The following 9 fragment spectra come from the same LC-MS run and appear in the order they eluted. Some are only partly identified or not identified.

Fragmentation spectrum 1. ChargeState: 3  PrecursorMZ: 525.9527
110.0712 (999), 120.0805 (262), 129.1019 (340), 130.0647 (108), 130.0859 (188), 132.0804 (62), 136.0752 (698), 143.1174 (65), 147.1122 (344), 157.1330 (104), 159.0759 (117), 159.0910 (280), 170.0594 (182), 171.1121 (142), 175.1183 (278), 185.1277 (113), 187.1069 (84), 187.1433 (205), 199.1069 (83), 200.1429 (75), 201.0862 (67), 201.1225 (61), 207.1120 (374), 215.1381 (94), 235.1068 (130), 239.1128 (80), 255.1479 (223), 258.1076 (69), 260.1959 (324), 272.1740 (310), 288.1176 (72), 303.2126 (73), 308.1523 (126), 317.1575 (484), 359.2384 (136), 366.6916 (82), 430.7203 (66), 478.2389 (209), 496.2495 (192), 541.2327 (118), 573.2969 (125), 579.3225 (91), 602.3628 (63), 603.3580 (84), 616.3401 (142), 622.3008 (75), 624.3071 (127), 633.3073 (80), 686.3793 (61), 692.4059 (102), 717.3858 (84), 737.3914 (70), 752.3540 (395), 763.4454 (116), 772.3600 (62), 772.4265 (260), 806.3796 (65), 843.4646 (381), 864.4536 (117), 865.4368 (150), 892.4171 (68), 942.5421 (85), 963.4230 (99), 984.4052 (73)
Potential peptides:
* HTASVHVAGVAADALR picked at isotope +1, 0.99
Measured neutral mass: 1574.836 Da (M+1 peak)
Identified fragments:
110.0712 (999) (immonium H), 120.0805 (262) (?), 129.1019 (340) (?), 130.0647 (108) (?), 130.0859 (188) (?), 132.0804 (62) (?), 136.0752 (698) (?), 143.1174 (65) (?), 147.1122 (344) (?), 157.1330 (104) (?), 159.0759 (117) (?), 159.0910 (280) (?), 170.0594 (182) (?), 171.1121 (142) (?), 175.1183 (278) (y1+), 185.1277 (113) (?), 187.1069 (84) (?), 187.1433 (205) (?), 199.1069 (83) (?), 200.1429 (75) (?), 201.0862 (67) (?), 201.1225 (61) (?), 207.1120 (374) (?), 215.1381 (94) (?), 235.1068 (130) (?), 239.1128 (80) (b2+), 255.1479 (223) (?), 258.1076 (69) (int AAD), 260.1959 (324) (?), 272.1740 (310) (?), 288.1176 (72) (?), 303.2126 (73) (?), 308.1523 (126) (b6-H2O++), 317.1575 (484) (b6++), 359.2384 (136) (y3+), 366.6916 (82) (b7++), 430.7203 (66) (b9++), 478.2389 (209) (b5-H2O+), 496.2495 (192) (b5+), 541.2327 (118) (?), 573.2969 (125) (?), 579.3225 (91) (?), 602.3628 (63) (?), 603.3580 (84) (?), 616.3401 (142) (y6+), 622.3008 (75) (?), 624.3071 (127) (?), 633.3073 (80) (b6+), 686.3793 (61) (?), 692.4059 (102) (?), 717.3858 (84) (?), 737.3914 (70) (?), 752.3540 (395) (?), 763.4454 (116) (?), 772.3600 (62) (?), 772.4265 (260) (y8+), 806.3796 (65) (?), 843.4646 (381) (y9+), 864.4536 (117) (?), 865.4368 (150) (?), 892.4171 (68) (?), 942.5421 (85) (?), 963.4230 (99) (?), 984.4052 (73) (?)

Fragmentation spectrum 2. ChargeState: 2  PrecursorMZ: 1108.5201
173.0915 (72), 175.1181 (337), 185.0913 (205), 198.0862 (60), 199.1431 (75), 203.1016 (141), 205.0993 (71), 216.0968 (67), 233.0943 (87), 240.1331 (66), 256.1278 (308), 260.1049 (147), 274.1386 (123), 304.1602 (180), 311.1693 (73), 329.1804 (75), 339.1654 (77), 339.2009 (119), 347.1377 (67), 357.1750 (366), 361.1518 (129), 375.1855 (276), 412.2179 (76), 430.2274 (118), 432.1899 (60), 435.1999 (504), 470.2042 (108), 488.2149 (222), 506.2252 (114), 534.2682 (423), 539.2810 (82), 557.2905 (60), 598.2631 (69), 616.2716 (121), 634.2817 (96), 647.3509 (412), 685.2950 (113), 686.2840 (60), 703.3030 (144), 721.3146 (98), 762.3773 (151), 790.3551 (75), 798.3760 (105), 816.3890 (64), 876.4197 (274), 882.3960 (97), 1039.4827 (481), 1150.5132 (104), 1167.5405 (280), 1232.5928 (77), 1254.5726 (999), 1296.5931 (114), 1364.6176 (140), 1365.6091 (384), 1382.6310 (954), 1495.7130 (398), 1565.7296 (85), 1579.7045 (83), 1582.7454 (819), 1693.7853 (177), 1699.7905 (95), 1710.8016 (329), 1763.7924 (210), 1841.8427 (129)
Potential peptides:
* TTATMQSIQSQYNDIVMER, 0.75
* other, 0.25
Measured neutral mass: 2215.026 Da
Identified fragments:
173.0915 (72) (int TA), 175.1181 (337) (y1+), 185.0913 (205) (b2-H2O+), 198.0862 (60) (int QS-H2O), 199.1431 (75) (?), 203.1016 (141) (b2+), 205.0993 (71) (int TM-CO), 216.0968 (67) (int QS), 233.0943 (87) (int TM), 240.1331 (66) (?), 256.1278 (308) (b3-H2O+), 260.1049 (147) (int MQ), 274.1386 (123) (b3+), 304.1602 (180) (y2+), 311.1693 (73) (int QSI-H2O), 329.1804 (75) (int QSI), 339.1654 (77) (?), 339.2009 (119) (?), 347.1377 (67) (int MQS), 357.1750 (366) (b4-H2O+), 361.1518 (129) (int TMQ), 375.1855 (276) (b4+), 412.2179 (76) (?), 430.2274 (118) (?), 432.1899 (60) (int ATMQ), 435.1999 (504) (y3+), 470.2042 (108) (?), 488.2149 (222) (b5-H2O+), 506.2252 (114) (b5+), 534.2682 (423) (y4+), 539.2810 (82) (?), 557.2905 (60) (?), 598.2631 (69) (?), 616.2716 (121) (b6-H2O+), 634.2817 (96) (b6+), 647.3509 (412) (y5+), 685.2950 (113) (?), 686.2840 (60) (?), 703.3030 (144) (b7-H2O+), 721.3146 (98) (b7+), 762.3773 (151) (y6+), 790.3551 (75) (?), 798.3760 (105) (?), 816.3890 (64) (b8-H2O+), 876.4197 (274) (y7+), 882.3960 (97) (?), 1039.4827 (481) (y8+), 1150.5132 (104) (y9-NH3+), 1167.5405 (280) (y9+), 1232.5928 (77) (?), 1254.5726 (999) (y10+), 1296.5931 (114) (?), 1364.6176 (140) (y11-H2O+), 1365.6091 (384) (y11-NH3+), 1382.6310 (954) (y11+), 1495.7130 (398) (y12+), 1565.7296 (85) (y13-NH3+), 1579.7045 (83) (?), 1582.7454 (819) (y13+), 1693.7853 (177) (y14-NH3+), 1699.7905 (95) (?), 1710.8016 (329) (y14+), 1763.7924 (210) (?), 1841.8427 (129) (y15+)

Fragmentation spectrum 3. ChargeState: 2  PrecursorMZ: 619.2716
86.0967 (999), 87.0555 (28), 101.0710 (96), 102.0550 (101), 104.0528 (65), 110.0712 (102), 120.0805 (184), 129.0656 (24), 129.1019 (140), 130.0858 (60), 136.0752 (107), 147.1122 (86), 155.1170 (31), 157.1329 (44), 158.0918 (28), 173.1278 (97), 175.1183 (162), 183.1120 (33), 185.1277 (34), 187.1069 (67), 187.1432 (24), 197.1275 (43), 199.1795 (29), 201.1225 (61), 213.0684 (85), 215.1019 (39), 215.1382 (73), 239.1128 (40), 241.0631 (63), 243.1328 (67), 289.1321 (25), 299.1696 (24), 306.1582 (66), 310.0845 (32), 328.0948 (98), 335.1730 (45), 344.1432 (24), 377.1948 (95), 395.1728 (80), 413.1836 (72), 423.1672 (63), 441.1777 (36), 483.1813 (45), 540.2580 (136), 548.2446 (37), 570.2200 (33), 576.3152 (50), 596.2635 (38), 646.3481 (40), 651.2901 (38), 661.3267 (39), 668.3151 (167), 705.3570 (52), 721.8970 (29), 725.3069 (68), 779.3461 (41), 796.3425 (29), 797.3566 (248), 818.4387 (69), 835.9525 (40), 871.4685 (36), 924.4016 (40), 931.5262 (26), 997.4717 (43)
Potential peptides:
* C[Pyro-carbamidomethyl]PSLEQYAMR, 0.75
* other, 0.25
Measured neutral mass: 1236.529 Da
Identified fragments:
86.0967 (999) (immonium L/I), 87.0555 (28) (?), 101.0710 (96) (immonium Q), 102.0550 (101) (immonium E), 104.0528 (65) (immonium M), 110.0712 (102) (?), 120.0805 (184) (?), 129.0656 (24) (?), 129.1019 (140) (?), 130.0858 (60) (?), 136.0752 (107) (immonium Y), 147.1122 (86) (?), 155.1170 (31) (?), 157.1329 (44) (?), 158.0918 (28) (y1-NH3+), 173.1278 (97) (int SL-CO), 175.1183 (162) (y1+), 183.1120 (33) (int SL-H2O), 185.1277 (34) (?), 187.1069 (67) (?), 187.1432 (24) (?), 197.1275 (43) (?), 199.1795 (29) (?), 201.1225 (61) (int SL), 213.0684 (85) (a2+), 215.1019 (39) (?), 215.1382 (73) (int LE-CO), 239.1128 (40) (?), 241.0631 (63) (b2+), 243.1328 (67) (int LE), 289.1321 (25) (y2-NH3+), 299.1696 (24) (?), 306.1582 (66) (y2+), 310.0845 (32) (b3-H2O+), 328.0948 (98) (b3+), 335.1730 (45) (?), 344.1432 (24) (?), 377.1948 (95) (y3+), 395.1728 (80) (?), 413.1836 (72) (a4+), 423.1672 (63) (b4-H2O+), 441.1777 (36) (b4+), 483.1813 (45) (?), 540.2580 (136) (y4+), 548.2446 (37) (?), 570.2200 (33) (b5+), 576.3152 (50) (?), 596.2635 (38) (?), 646.3481 (40) (?), 651.2901 (38) (y5-NH3+), 661.3267 (39) (?), 668.3151 (167) (y5+), 705.3570 (52) (?), 721.8970 (29) (?), 725.3069 (68) (?), 779.3461 (41) (y6-H2O+), 796.3425 (29) (?), 797.3566 (248) (y6+), 818.4387 (69) (?), 835.9525 (40) (?), 871.4685 (36) (?), 924.4016 (40) (?), 931.5262 (26) (?), 997.4717 (43) (y8+)

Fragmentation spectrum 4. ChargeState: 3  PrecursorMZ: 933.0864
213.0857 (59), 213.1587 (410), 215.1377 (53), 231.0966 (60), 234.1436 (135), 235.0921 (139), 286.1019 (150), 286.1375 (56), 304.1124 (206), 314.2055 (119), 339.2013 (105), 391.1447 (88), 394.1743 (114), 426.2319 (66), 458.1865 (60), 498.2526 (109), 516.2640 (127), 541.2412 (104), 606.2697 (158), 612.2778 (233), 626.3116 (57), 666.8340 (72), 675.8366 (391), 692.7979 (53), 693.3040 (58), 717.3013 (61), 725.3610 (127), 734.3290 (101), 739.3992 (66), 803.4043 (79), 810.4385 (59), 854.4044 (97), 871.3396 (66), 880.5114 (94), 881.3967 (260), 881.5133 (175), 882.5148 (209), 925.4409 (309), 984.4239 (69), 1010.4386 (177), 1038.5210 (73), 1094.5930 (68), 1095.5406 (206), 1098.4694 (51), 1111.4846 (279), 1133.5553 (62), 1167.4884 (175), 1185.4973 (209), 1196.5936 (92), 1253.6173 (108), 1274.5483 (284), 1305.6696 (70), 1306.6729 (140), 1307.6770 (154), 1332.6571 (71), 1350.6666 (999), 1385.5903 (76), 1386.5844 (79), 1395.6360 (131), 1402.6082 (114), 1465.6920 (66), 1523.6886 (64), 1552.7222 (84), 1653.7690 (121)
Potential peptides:
* MMQLDDHLGGSPIQYTEFQNEESK, 0.99
Error: +0.1 ppm
Measured neutral mass: 2796.237 Da
Identified fragments:
213.0857 (59) (?), 213.1587 (410) (?), 215.1377 (53) (?), 231.0966 (60) (?), 234.1436 (135) (y2+), 235.0921 (139) (a2+), 286.1019 (150) (?), 286.1375 (56) (?), 304.1124 (206) (?), 314.2055 (119) (?), 339.2013 (105) (int PIQ), 391.1447 (88) (b3+), 394.1743 (114) (?), 426.2319 (66) (int SPIQ), 458.1865 (60) (?), 498.2526 (109) (?), 516.2640 (127) (?), 541.2412 (104) (?), 606.2697 (158) (y5+), 612.2778 (233) (?), 626.3116 (57) (?), 666.8340 (72) (?), 675.8366 (391) (?), 692.7979 (53) (y11-H2O++), 693.3040 (58) (y11-H2O++ 13C), 717.3013 (61) (y6-NH3+), 725.3610 (127) (?), 734.3290 (101) (y6+), 739.3992 (66) (?), 803.4043 (79) (?), 810.4385 (59) (?), 854.4044 (97) (?), 871.3396 (66) (b7+), 880.5114 (94) (?), 881.3967 (260) (y7+), 881.5133 (175) (?), 882.5148 (209) (?), 925.4409 (309) (?), 984.4239 (69) (b8+), 1010.4386 (177) (y8+), 1038.5210 (73) (?), 1094.5930 (68) (?), 1095.5406 (206) (?), 1098.4694 (51) (b10+), 1111.4846 (279) (y9+), 1133.5553 (62) (?), 1167.4884 (175) (b11-H2O+), 1185.4973 (209) (b11+), 1196.5936 (92) (?), 1253.6173 (108) (?), 1274.5483 (284) (y10+), 1305.6696 (70) (?), 1306.6729 (140) (?), 1307.6770 (154) (?), 1332.6571 (71) (?), 1350.6666 (999) (?), 1385.5903 (76) (y11-NH3+), 1386.5844 (79) (y11-NH3+ 13C), 1395.6360 (131) (b13+), 1402.6082 (114) (y11+), 1465.6920 (66) (?), 1523.6886 (64) (b14+), 1552.7222 (84) (?), 1653.7690 (121) (?)

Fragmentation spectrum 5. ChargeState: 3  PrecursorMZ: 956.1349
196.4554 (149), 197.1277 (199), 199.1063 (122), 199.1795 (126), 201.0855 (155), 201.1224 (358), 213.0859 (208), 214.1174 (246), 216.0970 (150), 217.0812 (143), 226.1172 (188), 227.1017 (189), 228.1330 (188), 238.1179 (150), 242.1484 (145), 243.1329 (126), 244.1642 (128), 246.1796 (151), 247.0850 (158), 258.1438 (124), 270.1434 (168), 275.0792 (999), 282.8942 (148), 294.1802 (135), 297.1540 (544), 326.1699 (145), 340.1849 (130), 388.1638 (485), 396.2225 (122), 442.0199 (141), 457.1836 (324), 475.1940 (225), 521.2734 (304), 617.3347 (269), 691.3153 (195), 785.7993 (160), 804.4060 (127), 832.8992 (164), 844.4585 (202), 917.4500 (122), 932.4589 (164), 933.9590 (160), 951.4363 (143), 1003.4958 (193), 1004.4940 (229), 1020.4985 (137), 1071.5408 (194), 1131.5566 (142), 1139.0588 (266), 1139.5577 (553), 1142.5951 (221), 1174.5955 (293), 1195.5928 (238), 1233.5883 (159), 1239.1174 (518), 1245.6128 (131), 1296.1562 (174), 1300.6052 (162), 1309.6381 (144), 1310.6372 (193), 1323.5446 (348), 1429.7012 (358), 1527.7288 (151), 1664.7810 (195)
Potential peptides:
* NC[Carbamidomethyl]ISIGGNLASIHNINDHNWISGMVK picked at isotope +2, 0.85
* other, 0.15
Measured neutral mass: 2865.383 Da (M+2 peak)
Identified fragments:
196.4554 (149) (?), 197.1277 (199) (?), 199.1063 (122) (?), 199.1795 (126) (?), 201.0855 (155) (?), 201.1224 (358) (?), 213.0859 (208) (?), 214.1174 (246) (?), 216.0970 (150) (?), 217.0812 (143) (?), 226.1172 (188) (?), 227.1017 (189) (?), 228.1330 (188) (int IGG), 238.1179 (150) (?), 242.1484 (145) (?), 243.1329 (126) (?), 244.1642 (128) (?), 246.1796 (151) (y2+), 247.0850 (158) (a2+), 258.1438 (124) (int SIG), 270.1434 (168) (?), 275.0792 (999) (b2+), 282.8942 (148) (?), 294.1802 (135) (?), 297.1540 (544) (?), 326.1699 (145) (?), 340.1849 (130) (?), 388.1638 (485) (b3+), 396.2225 (122) (?), 442.0199 (141) (?), 457.1836 (324) (b4-H2O+), 475.1940 (225) (b4+), 521.2734 (304) (y5+), 617.3347 (269) (y6-NH3+), 691.3153 (195) (?), 785.7993 (160) (?), 804.4060 (127) (?), 832.8992 (164) (y14++), 844.4585 (202) (?), 917.4500 (122) (y8-NH3+), 932.4589 (164) (?), 933.9590 (160) (?), 951.4363 (143) (?), 1003.4958 (193) (?), 1004.4940 (229) (?), 1020.4985 (137) (?), 1071.5408 (194) (y9+), 1131.5566 (142) (?), 1139.0588 (266) (y21++), 1139.5577 (553) (y21++ 13C), 1142.5951 (221) (?), 1174.5955 (293) (?), 1195.5928 (238) (y22++), 1233.5883 (159) (?), 1239.1174 (518) (y23++), 1245.6128 (131) (?), 1296.1562 (174) (?), 1300.6052 (162) (y11+), 1309.6381 (144) (?), 1310.6372 (193) (?), 1323.5446 (348) (?), 1429.7012 (358) (?), 1527.7288 (151) (y13+), 1664.7810 (195) (y14+)

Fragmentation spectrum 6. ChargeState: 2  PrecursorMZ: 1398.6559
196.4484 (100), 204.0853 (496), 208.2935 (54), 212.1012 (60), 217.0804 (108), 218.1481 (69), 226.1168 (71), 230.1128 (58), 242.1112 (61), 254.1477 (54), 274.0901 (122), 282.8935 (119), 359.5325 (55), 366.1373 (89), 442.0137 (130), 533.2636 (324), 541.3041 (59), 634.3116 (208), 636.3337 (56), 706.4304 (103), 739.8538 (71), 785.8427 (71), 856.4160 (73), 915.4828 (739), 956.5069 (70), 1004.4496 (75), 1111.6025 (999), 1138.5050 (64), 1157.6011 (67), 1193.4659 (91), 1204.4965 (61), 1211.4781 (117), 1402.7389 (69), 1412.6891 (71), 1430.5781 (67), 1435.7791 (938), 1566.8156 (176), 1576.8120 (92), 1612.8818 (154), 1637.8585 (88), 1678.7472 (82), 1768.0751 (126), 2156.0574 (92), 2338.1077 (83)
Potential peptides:
* SEFFETGGSESAMPNIPVPAITPSSSR picked at isotope +1, 0.90
Measured neutral mass: 2795.297 Da (M+1 peak)
Identified fragments:
196.4484 (100) (?), 204.0853 (496) (?), 208.2935 (54) (?), 212.1012 (60) (int PN), 217.0804 (108) (b2+), 218.1481 (69) (?), 226.1168 (71) (?), 230.1128 (58) (?), 242.1112 (61) (?), 254.1477 (54) (?), 274.0901 (122) (?), 282.8935 (119) (?), 359.5325 (55) (?), 366.1373 (89) (?), 442.0137 (130) (?), 533.2636 (324) (y5+), 541.3041 (59) (?), 634.3116 (208) (y6+), 636.3337 (56) (?), 706.4304 (103) (?), 739.8538 (71) (?), 785.8427 (71) (?), 856.4160 (73) (?), 915.4828 (739) (y9+), 956.5069 (70) (?), 1004.4496 (75) (?), 1111.6025 (999) (y11+), 1138.5050 (64) (?), 1157.6011 (67) (?), 1193.4659 (91) (?), 1204.4965 (61) (?), 1211.4781 (117) (b12-H2O+), 1402.7389 (69) (?), 1412.6891 (71) (?), 1430.5781 (67) (?), 1435.7791 (938) (y14+), 1566.8156 (176) (y15+), 1576.8120 (92) (?), 1612.8818 (154) (?), 1637.8585 (88) (y16+), 1678.7472 (82) (?), 1768.0751 (126) (?), 2156.0574 (92) (y22+), 2338.1077 (83) (?)

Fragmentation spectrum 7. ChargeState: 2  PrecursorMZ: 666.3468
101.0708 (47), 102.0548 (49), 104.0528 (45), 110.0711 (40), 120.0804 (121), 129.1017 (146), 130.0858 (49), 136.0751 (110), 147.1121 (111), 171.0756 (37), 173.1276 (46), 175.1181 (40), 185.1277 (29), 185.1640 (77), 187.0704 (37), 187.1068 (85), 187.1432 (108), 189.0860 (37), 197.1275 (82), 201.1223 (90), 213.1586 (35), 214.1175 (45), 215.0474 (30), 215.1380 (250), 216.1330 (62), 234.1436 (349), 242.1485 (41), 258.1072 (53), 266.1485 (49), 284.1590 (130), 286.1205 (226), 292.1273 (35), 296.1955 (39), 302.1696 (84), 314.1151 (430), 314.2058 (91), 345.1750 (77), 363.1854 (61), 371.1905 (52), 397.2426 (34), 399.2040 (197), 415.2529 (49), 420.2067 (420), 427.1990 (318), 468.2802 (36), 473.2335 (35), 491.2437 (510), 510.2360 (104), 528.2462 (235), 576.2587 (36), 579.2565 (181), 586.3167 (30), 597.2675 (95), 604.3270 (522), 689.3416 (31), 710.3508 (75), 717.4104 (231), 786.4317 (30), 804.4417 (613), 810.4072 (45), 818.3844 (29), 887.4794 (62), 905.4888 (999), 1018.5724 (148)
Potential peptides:
* C[Pyro-carbamidomethyl]AVITSILAGESK, 0.75
* other, 0.25
Measured neutral mass: 1330.679 Da
Identified fragments:
101.0708 (47) (?), 102.0548 (49) (immonium E), 104.0528 (45) (?), 110.0711 (40) (?), 120.0804 (121) (?), 129.1017 (146) (y1-H2O+), 130.0858 (49) (y1-NH3+), 136.0751 (110) (?), 147.1121 (111) (y1+), 171.0756 (37) (int TS-H2O), 173.1276 (46) (int SI-CO), 175.1181 (40) (?), 185.1277 (29) (int LA), 185.1640 (77) (int VI-CO), 187.0704 (37) (int GE), 187.1068 (85) (?), 187.1432 (108) (int IT-CO), 189.0860 (37) (int TS), 197.1275 (82) (int IT-H2O), 201.1223 (90) (int SI), 213.1586 (35) (int VI), 214.1175 (45) (?), 215.0474 (30) (b2+), 215.1380 (250) (int IT), 216.1330 (62) (y2-H2O+), 234.1436 (349) (y2+), 242.1485 (41) (int LAG), 258.1072 (53) (int AGE), 266.1485 (49) (?), 284.1590 (130) (int ITS-H2O), 286.1205 (226) (a3+), 292.1273 (35) (?), 296.1955 (39) (int VIT-H2O), 302.1696 (84) (int ITS), 314.1151 (430) (b3+), 314.2058 (91) (int VIT), 345.1750 (77) (y3-H2O+), 363.1854 (61) (y3+), 371.1905 (52) (int LAGE), 397.2426 (34) (?), 399.2040 (197) (a4+), 415.2529 (49) (int ITSI), 420.2067 (420) (y4+), 427.1990 (318) (b4+), 468.2802 (36) (?), 473.2335 (35) (y5-H2O+), 491.2437 (510) (y5+), 510.2360 (104) (b5-H2O+), 528.2462 (235) (b5+), 576.2587 (36) (?), 579.2565 (181) (?), 586.3167 (30) (y6-H2O+), 597.2675 (95) (b6-H2O+), 604.3270 (522) (y6+), 689.3416 (31) (?), 710.3508 (75) (b7-H2O+), 717.4104 (231) (y7+), 786.4317 (30) (y8-H2O+), 804.4417 (613) (y8+), 810.4072 (45) (?), 818.3844 (29) (?), 887.4794 (62) (y9-H2O+), 905.4888 (999) (y9+), 1018.5724 (148) (y10+)

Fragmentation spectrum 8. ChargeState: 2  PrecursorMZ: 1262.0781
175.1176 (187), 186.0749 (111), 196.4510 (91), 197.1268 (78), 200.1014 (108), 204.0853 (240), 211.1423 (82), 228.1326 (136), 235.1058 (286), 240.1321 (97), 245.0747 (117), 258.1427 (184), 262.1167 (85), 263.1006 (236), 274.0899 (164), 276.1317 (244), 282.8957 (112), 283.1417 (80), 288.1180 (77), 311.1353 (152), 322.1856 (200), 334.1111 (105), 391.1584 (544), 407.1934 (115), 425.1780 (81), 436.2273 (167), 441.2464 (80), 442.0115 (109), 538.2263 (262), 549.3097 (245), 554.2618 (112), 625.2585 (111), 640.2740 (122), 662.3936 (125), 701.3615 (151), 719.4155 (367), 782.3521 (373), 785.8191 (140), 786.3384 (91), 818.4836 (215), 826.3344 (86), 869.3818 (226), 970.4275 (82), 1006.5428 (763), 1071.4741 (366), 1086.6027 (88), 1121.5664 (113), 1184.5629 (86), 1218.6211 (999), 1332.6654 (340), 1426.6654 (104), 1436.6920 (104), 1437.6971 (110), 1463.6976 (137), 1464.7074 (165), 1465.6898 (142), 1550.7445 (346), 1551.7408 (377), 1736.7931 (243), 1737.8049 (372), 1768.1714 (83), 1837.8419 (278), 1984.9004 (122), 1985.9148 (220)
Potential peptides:
* DFQFFTGESMNPDGMVGLLNFR picked at isotope +1, 0.99
Measured neutral mass: 2522.142 Da (M+1 peak)
Identified fragments:
175.1176 (187) (y1+), 186.0749 (111) (?), 196.4510 (91) (?), 197.1268 (78) (?), 200.1014 (108) (?), 204.0853 (240) (?), 211.1423 (82) (?), 228.1326 (136) (int LN), 235.1058 (286) (a2+), 240.1321 (97) (?), 245.0747 (117) (?), 258.1427 (184) (?), 262.1167 (85) (int NF), 263.1006 (236) (b2+), 274.0899 (164) (?), 276.1317 (244) (int FQ), 282.8957 (112) (?), 283.1417 (80) (?), 288.1180 (77) (int TGE), 311.1353 (152) (?), 322.1856 (200) (y2+), 334.1111 (105) (?), 391.1584 (544) (b3+), 407.1934 (115) (?), 425.1780 (81) (?), 436.2273 (167) (y3+), 441.2464 (80) (?), 442.0115 (109) (?), 538.2263 (262) (b4+), 549.3097 (245) (y4+), 554.2618 (112) (?), 625.2585 (111) (?), 640.2740 (122) (?), 662.3936 (125) (y5+), 701.3615 (151) (?), 719.4155 (367) (y6+), 782.3521 (373) (?), 785.8191 (140) (?), 786.3384 (91) (b6+), 818.4836 (215) (y7+), 826.3344 (86) (b7-NH3+), 869.3818 (226) (?), 970.4275 (82) (?), 1006.5428 (763) (y9+), 1071.4741 (366) (?), 1086.6027 (88) (?), 1121.5664 (113) (y10+), 1184.5629 (86) (?), 1218.6211 (999) (y11+), 1332.6654 (340) (y12+), 1426.6654 (104) (?), 1436.6920 (104) (?), 1437.6971 (110) (?), 1463.6976 (137) (y13+), 1464.7074 (165) (y13+ 13C), 1465.6898 (142) (?), 1550.7445 (346) (y14+), 1551.7408 (377) (y14+ 13C), 1736.7931 (243) (y16+), 1737.8049 (372) (y16+ 13C), 1768.1714 (83) (?), 1837.8419 (278) (y17+), 1984.9004 (122) (y18+), 1985.9148 (220) (y18+ 13C)

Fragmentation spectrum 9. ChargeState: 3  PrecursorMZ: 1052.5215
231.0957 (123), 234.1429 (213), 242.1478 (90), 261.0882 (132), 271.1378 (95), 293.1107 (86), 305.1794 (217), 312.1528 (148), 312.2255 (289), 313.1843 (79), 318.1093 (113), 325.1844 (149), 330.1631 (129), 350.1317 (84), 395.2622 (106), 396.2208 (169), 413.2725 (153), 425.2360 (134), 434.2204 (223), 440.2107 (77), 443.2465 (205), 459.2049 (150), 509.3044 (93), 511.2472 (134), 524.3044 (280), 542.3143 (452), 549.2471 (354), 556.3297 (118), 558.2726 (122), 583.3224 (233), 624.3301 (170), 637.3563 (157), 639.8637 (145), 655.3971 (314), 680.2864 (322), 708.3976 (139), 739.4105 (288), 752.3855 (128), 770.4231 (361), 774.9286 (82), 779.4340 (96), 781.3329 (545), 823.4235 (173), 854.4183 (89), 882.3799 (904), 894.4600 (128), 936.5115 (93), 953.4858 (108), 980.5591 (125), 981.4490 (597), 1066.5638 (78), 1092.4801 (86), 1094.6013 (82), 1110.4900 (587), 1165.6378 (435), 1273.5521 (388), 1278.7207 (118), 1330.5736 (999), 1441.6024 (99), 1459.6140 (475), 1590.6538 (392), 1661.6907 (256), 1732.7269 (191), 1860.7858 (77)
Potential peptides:
* VIVTEIDPINALQAAM[Oxidation]EGYEVTTMDEASK picked at isotope +1, 0.90
Measured neutral mass: 3154.543 Da (M+1 peak)
Identified fragments:
231.0957 (123) (int TE), 234.1429 (213) (y2+), 242.1478 (90) (int LQ), 261.0882 (132) (?), 271.1378 (95) (int QAA), 293.1107 (86) (int YE), 305.1794 (217) (y3+), 312.1528 (148) (int VTE-H2O), 312.2255 (289) (b3+), 313.1843 (79) (int ALQ), 318.1093 (113) (?), 325.1844 (149) (int PIN), 330.1631 (129) (int VTE), 350.1317 (84) (int EGY), 395.2622 (106) (b4-H2O+), 396.2208 (169) (int PINA), 413.2725 (153) (b4+), 425.2360 (134) (?), 434.2204 (223) (y4+), 440.2107 (77) (int DPIN), 443.2465 (205) (int IVTE), 459.2049 (150) (int TEID), 509.3044 (93) (int PINAL), 511.2472 (134) (?), 524.3044 (280) (b5-H2O+), 542.3143 (452) (b5+), 549.2471 (354) (y5+), 556.3297 (118) (?), 558.2726 (122) (?), 583.3224 (233) (?), 624.3301 (170) (?), 637.3563 (157) (?), 639.8637 (145) (?), 655.3971 (314) (b6+), 680.2864 (322) (y6+), 708.3976 (139) (?), 739.4105 (288) (?), 752.3855 (128) (?), 770.4231 (361) (b7+), 774.9286 (82) (?), 779.4340 (96) (?), 781.3329 (545) (y7+), 823.4235 (173) (?), 854.4183 (89) (?), 882.3799 (904) (y8+), 894.4600 (128) (?), 936.5115 (93) (?), 953.4858 (108) (?), 980.5591 (125) (b9+), 981.4490 (597) (y9+), 1066.5638 (78) (?), 1092.4801 (86) (y10-H2O+), 1094.6013 (82) (b10+), 1110.4900 (587) (y10+), 1165.6378 (435) (b11+), 1273.5521 (388) (y11+), 1278.7207 (118) (b12+), 1330.5736 (999) (y12+), 1441.6024 (99) (y13-H2O+), 1459.6140 (475) (y13+), 1590.6538 (392) (?), 1661.6907 (256) (?), 1732.7269 (191) (?), 1860.7858 (77) (?)

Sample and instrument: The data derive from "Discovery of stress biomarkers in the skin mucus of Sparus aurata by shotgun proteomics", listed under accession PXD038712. The sample was taken from Sparus aurata. Proteolysis was carried out with trypsin. The mass spectrometer was Q Exactive.